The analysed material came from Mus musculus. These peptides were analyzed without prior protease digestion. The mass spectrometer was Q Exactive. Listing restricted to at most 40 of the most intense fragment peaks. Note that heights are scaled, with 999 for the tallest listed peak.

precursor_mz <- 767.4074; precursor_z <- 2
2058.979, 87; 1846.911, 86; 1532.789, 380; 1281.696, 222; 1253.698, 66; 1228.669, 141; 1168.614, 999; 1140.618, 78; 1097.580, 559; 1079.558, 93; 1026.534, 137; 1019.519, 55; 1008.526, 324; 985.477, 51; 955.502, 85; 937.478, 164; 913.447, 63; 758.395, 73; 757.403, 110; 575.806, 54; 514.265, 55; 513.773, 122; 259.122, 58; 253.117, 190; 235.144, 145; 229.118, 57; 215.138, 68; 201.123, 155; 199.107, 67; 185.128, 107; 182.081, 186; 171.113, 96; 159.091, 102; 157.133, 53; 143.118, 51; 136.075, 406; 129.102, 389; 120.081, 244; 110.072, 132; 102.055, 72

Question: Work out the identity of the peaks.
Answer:
* 182.081 = y(1) +Y
* 253.117 = y(2) +A
* 757.403 = b(6)
* 955.502 = b(8) +PT
* 1026.534 = b(9) +A
* 513.773 = b(9) 2+
* 1097.580 = b(10) +A
* 1168.614 = b(11) +A
* 1281.696 = b(12) +I
* 1008.526 = b(9)-H2O
* 1079.558 = b(10)-H2O
* 575.806 = b(11)-H2O 2+
* 1140.618 = a(11)
* 1253.698 = a(12)
* 157.133 = internal-AI-CO
* 171.113 = internal-PT-CO
* 185.128 = internal-AI
* 199.107 = internal-PT
* 102.055 = E immonium
* 136.075 = Y immonium

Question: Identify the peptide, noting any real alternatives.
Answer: MRIINEPTAAAIAY (confidence 0.99)

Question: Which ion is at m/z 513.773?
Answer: Ion b(9) 2+ is the peak at m/z 513.773: the first 9 residues (MRIINEPTA), charge 2+.

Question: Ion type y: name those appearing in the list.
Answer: y1 and y2.